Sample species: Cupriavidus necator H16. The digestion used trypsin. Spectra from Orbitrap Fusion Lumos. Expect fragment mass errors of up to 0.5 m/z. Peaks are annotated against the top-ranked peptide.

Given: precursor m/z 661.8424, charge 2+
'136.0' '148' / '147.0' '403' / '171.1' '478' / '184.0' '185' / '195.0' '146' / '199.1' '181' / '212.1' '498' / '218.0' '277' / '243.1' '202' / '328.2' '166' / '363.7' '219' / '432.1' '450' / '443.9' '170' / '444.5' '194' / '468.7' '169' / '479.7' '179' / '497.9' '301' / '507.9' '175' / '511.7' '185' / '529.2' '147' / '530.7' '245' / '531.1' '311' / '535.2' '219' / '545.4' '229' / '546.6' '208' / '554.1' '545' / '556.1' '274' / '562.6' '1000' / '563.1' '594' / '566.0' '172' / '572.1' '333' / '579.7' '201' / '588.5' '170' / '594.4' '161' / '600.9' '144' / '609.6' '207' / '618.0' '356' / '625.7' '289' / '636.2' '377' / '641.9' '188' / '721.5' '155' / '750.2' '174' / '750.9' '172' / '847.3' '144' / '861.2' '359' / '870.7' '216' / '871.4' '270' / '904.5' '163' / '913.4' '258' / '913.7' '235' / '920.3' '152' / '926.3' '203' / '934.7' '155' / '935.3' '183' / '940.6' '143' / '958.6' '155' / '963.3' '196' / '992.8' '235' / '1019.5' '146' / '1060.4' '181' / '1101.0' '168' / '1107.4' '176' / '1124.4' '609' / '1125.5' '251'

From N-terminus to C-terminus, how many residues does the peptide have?
12 amino acid residues.

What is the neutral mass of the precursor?
A neutral mass of 1321.670 Da follows from (m/z − 1.00728) × 2.

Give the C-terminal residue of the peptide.
It is lysine (K).

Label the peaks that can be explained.
147.0 y(1) +K | 218.0 y(2) +A | 535.2 y(5) +M(+15.99)GL | 636.2 y(6) +T | 750.2 y(7) +N | 913.4 y(8) +Y | 1124.4 y(10) +PN | 562.6 y(10)++ | 199.1 b(2) +VV | 935.3 b(8) | 556.1 b(5)-NH3 | 171.1 a(2) | 136.0 Imm-Y | 1125.5 y(10) iso1

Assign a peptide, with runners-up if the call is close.
VVPNYNTM(+15.99)GLAK [99%]

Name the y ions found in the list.
y1, y2, y5, y6, y7, y8 and y10.

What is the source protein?
Enoyl-[acyl-carrier-protein] reductase [NADH] (fabI1, Q0K919), residues 152 to 163.

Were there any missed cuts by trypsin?
No site was missed.